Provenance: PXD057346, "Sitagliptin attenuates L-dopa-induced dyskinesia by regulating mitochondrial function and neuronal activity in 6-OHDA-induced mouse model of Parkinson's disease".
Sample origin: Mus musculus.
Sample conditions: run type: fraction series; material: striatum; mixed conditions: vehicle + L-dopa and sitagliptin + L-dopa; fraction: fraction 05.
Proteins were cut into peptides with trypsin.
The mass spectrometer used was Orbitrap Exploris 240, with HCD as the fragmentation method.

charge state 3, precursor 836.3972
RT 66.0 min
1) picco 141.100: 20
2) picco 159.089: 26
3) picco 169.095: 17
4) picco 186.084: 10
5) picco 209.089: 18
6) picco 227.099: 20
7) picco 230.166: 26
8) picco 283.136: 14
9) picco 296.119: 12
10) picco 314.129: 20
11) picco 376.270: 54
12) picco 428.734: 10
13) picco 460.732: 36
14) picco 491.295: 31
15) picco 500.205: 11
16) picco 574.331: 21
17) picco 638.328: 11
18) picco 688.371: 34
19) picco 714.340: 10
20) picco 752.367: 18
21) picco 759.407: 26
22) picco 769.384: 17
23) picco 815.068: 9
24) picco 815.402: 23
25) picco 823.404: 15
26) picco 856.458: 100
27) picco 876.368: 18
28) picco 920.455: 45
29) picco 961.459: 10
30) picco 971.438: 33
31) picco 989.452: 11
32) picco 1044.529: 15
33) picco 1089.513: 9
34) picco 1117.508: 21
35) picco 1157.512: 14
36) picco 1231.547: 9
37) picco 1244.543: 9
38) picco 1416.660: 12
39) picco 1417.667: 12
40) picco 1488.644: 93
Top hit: [Acetyl]-TTSWSDRLQNAADVPANM[Oxidation]DK[TMT6plex]
How sure: 99%
Competing matches: none close
Mods: acetylation on the N-terminus, oxidation on M18 and a TMT 6/10/11-plex tag on K20; Calculated mass: 2506.1961 Da; Error: -10.5 ppm; Explained intensity: 84%; Backbone bonds with an ion: 11 of 19; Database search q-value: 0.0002; From protein: Cytosolic purine 5'-nucleotidase (Nt5c2, Q3V1L4); Position in protein: 2-21; Measured neutral mass: 2506.170 Da; Stretches of unproven order: T1-R7, A11-D13
Annotation: 141.100 (int(PA-28)) | 159.089 (W immonium) | 169.095 (int(PA)) | 186.084 (int(NA)) | 227.099 (b2-18) | 230.166 (whole tag) | 283.136 (int(PAN)) | 314.129 (b3-18) | 376.270 (y1) | 428.734 (y6-64^2) | 460.732 (y6^2) | 491.295 (y2) | 500.205 (b4-18) | 574.331 (y3-64) | 638.328 (y3) | 688.371 (y4-64) | 752.367 (y4) | 759.407 (y5-64) | 823.404 (y5) | 856.458 (y6-64) | 876.368 (b7) | 920.455 (y6) | 961.459 (a8) | 971.438 (b8-18) | 989.452 (b8) | 1089.513 (a9) | 1117.508 (b9) | 1231.547 (b10) | 1488.644 (b13)